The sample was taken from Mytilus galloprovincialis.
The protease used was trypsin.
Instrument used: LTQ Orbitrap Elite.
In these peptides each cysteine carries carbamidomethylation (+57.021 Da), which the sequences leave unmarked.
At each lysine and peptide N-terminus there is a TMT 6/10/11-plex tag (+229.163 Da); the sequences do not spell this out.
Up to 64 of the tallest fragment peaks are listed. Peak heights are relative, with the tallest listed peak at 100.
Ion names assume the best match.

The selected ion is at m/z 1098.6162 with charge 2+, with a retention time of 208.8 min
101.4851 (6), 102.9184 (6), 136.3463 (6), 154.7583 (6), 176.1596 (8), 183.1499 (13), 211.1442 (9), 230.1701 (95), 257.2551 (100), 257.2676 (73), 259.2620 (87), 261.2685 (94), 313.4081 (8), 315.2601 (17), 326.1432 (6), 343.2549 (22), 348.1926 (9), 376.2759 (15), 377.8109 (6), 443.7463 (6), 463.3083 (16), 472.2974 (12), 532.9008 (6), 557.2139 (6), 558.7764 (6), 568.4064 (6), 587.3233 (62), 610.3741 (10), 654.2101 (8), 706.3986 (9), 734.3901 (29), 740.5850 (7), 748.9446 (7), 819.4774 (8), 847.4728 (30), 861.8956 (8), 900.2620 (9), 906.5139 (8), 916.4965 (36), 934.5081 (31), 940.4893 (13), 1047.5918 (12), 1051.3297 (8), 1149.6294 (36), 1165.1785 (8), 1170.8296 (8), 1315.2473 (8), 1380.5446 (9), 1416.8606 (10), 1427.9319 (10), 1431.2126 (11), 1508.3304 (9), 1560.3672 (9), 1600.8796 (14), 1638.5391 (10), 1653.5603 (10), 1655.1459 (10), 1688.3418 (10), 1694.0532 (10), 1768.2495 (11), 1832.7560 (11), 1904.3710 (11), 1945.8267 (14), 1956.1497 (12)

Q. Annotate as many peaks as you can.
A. y1 (376.28), y2 (463.31), y3 (610.37), y8 (1149.63), b1 (343.25), b2 (472.30), b3 (587.32), b4 (734.39), b5 (847.47), b6 (934.51), b7 (1047.59), b6-H2O (916.50), a1 (315.26), a4 (706.40), a5 (819.48), a6 (906.51), int(FLS) (348.19), cleaved tag (230.17)

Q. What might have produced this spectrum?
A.
1) IEDFLSIPLAEEFSK (confidence 99%)

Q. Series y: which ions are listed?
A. y1, y2, y3 and y8.

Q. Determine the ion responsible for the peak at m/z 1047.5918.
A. m/z 1047.5918 is b7: the first 7 residues (IEDFLSI), charge 1+.

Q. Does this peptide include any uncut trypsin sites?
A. None were missed.